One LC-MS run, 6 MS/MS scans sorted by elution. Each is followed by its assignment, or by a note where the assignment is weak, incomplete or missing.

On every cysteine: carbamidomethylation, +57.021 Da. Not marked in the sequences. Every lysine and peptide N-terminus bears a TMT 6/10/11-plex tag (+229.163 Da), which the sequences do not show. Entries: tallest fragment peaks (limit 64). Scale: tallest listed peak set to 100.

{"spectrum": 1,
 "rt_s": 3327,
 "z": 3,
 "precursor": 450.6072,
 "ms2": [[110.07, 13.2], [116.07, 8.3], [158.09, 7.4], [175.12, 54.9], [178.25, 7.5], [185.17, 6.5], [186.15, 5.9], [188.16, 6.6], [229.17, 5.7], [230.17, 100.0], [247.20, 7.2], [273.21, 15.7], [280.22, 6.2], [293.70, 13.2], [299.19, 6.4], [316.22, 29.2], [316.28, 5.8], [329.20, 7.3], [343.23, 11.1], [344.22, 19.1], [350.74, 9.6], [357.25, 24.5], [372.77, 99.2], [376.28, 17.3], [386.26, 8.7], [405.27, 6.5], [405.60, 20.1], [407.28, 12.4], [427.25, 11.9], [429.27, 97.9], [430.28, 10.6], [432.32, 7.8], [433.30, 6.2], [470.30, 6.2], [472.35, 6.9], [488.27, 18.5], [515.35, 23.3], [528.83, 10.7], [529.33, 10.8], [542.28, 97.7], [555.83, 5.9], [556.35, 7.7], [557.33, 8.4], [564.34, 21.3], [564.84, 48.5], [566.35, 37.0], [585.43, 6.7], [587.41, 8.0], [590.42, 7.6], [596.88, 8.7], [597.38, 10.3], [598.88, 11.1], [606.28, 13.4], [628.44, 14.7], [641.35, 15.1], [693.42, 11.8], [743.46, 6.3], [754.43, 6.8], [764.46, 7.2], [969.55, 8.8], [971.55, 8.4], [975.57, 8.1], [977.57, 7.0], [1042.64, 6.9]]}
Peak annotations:
175.12,y1
372.77,y4^2+
430.28,y5^2+
344.22,b1
606.28,b3
158.09,y1-NH3
515.35,y2-NH3
628.44,y3-NH3
427.25,b2-CH4SO
542.28,b3-CH4SO
641.35,b4-CH4SO
754.43,b5-CH4SO
316.22,a1
429.27,parent-CH4SO^3+
230.17,tag ion
Ranked matches:
1. NM[Oxidation]DVLKR | uncertain, 55%

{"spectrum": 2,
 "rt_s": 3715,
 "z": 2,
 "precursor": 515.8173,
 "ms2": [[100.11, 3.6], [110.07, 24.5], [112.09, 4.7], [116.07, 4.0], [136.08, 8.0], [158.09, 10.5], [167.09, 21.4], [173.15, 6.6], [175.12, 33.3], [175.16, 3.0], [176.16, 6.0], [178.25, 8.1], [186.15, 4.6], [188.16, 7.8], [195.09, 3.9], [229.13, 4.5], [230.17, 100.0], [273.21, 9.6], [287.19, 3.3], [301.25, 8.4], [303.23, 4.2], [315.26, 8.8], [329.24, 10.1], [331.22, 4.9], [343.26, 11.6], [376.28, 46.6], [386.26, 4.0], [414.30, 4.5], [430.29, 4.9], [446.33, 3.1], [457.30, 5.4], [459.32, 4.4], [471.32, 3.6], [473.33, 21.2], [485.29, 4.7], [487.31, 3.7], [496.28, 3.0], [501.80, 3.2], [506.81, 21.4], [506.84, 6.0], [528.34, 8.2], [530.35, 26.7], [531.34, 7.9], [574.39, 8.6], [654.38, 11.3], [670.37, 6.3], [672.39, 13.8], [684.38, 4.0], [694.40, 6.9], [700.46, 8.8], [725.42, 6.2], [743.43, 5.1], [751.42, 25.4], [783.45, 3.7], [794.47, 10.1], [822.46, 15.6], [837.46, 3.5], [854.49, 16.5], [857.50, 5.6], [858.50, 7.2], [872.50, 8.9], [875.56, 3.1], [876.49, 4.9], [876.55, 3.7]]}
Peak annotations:
175.12,y1
343.26,b1
471.32,b3
672.39,b5
158.09,y1-NH3
229.13,y2-NH3
670.37,y7-H2O
654.38,b5-H2O
315.26,a1
506.81,parent-H2O^2+
112.09,R-NH3 immonium
230.17,tag ion
Ranked matches:
1. IGASNLAR | uncertain, 50%

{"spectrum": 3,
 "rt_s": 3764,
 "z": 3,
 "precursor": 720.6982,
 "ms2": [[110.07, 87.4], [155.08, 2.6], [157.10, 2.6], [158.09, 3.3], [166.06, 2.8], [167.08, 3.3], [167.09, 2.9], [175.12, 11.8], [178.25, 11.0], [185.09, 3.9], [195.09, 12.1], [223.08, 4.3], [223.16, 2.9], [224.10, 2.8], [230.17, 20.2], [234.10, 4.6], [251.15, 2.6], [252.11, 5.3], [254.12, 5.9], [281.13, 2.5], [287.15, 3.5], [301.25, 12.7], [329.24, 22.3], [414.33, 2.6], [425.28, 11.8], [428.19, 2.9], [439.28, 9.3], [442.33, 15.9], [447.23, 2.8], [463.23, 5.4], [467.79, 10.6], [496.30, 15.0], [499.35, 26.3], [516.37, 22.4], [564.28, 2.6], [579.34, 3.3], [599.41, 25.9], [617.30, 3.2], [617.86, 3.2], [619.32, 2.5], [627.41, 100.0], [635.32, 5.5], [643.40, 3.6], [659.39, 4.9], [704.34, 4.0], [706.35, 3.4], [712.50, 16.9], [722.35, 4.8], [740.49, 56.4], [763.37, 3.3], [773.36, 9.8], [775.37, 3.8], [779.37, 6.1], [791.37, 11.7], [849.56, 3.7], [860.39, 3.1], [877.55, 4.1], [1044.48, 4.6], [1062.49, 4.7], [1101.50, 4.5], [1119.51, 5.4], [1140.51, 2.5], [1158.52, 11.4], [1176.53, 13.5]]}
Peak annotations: no ion series assigned
Ranked matches: no reliable match

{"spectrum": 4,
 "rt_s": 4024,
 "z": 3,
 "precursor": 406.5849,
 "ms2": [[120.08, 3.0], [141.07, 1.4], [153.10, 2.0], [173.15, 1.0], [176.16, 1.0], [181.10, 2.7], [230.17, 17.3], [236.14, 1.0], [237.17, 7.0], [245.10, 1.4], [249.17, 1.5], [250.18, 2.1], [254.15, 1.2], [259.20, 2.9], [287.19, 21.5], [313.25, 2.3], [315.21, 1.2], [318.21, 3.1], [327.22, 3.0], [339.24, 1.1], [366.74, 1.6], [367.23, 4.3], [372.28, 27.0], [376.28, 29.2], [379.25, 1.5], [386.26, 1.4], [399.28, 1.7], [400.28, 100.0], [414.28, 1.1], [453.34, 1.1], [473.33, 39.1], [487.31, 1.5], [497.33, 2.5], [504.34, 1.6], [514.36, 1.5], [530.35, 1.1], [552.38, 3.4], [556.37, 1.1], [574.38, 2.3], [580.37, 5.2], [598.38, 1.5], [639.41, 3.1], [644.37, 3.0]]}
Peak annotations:
376.28,y1
473.33,y2
237.17,y2^2+
574.38,y3
287.19,b1
400.28,b2
497.33,b3
644.37,b4
556.37,y3-H2O
580.37,b4-CH4SO
259.20,a1
372.28,a2
245.10,internal-PM[Oxidation]
230.17,tag ion
Ranked matches:
1. GLPM[Oxidation]TPK | probable, 85%
Explained intensity: 83% | From protein: 4Fe-4S ferredoxin-type domain-containing protein (Dhaf_3083, B8G045) | Position in protein: 393-399

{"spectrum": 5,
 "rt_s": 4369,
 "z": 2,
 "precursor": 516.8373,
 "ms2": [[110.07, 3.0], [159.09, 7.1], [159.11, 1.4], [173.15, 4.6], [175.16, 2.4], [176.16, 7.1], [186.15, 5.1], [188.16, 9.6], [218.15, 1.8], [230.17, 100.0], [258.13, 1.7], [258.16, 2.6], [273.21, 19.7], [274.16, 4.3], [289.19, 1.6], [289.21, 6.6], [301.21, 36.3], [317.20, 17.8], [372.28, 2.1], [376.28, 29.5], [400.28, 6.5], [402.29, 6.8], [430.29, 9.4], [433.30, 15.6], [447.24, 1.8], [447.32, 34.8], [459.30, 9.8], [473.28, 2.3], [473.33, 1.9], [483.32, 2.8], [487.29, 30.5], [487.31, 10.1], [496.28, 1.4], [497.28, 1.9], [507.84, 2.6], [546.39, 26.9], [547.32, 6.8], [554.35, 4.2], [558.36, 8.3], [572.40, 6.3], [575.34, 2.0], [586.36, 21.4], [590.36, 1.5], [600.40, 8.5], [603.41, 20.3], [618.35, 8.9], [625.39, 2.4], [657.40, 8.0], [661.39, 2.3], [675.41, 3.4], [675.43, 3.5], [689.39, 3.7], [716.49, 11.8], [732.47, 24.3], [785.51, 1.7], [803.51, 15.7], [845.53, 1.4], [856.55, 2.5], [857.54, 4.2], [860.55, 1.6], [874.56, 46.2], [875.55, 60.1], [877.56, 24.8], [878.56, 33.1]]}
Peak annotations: no ion series assigned
Ranked matches: unidentified

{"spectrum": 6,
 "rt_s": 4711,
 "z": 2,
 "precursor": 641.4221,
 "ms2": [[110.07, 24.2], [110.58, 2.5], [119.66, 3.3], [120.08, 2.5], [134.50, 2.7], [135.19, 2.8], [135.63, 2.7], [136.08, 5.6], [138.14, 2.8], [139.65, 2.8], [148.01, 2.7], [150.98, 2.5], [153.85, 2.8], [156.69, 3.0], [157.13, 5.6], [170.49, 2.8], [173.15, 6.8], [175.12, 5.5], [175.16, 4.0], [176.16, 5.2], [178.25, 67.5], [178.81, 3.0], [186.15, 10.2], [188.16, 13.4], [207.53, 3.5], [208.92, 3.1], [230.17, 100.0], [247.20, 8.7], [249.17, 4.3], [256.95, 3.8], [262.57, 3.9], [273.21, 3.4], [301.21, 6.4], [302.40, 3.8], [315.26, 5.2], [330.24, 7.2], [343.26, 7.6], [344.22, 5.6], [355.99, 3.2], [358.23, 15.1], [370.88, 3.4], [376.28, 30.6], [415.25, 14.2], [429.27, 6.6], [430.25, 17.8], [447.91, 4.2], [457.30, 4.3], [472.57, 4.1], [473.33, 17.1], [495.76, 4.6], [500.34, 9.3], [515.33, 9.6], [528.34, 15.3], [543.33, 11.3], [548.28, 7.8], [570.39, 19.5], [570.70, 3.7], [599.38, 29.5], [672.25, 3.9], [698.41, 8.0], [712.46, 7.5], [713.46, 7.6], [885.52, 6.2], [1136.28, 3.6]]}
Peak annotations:
376.28,y1
473.33,y2
570.39,y3
358.23,b1
415.25,b2
528.34,b3
599.38,b4
712.46,b5
330.24,a1
500.34,a3
230.17,tag ion
Ranked matches:
1. QGIAIPPK | probable, 95%
Explained intensity: 43% | From protein: Transcriptional regulator, AbrB family (Dhaf_1655, B8FPH6) | Position in protein: 46-53

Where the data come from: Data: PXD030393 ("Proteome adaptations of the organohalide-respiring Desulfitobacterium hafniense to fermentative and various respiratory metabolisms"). Organism(s): Desulfitobacterium hafniense DCB-2. Conditions of this sample: strain: DCB-2; material: cells; extract: OFF-Gel peptide fraction; fraction: 12. Protease used: trypsin. Recorded with HCD fragmentation (instrument: Orbitrap Fusion Lumos).